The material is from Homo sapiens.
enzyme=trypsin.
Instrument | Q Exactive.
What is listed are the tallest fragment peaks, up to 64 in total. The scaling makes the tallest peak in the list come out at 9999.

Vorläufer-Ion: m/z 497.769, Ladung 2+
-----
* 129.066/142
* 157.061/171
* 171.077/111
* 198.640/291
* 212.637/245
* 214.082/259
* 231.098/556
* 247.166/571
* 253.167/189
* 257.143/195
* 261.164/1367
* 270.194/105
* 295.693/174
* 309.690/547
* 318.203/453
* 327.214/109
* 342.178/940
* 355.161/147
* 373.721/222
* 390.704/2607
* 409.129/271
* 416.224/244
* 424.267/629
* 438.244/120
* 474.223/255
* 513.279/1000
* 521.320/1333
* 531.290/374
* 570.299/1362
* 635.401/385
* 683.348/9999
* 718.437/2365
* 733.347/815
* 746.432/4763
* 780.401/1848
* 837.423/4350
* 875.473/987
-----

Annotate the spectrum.
212.637 b4 2+, 231.098 y2-H2O, 253.167 b2-NH3, 261.164 b5 2+, 270.194 b2, 309.690 b6 2+, 327.214 b3, 355.161 internal PQE, 373.721 b7 2+, 424.267 b4, 438.244 b8 2+, 474.223 y4, 521.320 b5, 718.437 a7, 746.432 b7, 875.473 b8

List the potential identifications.
LRGPPPQET
Estimated confidence: 0.99
Competing matches: n/a

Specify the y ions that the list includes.
y4.

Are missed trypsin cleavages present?
The sequence shows 1: after R2.

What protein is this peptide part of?
Isoform 3 of Myosin-11 (MYH11, P35749-3), residues 1935 to 1943.

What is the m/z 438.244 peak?
m/z: 438.244 | Ion: b8 2+ | Description: the first 8 residues (LRGPPPQE), charge 2+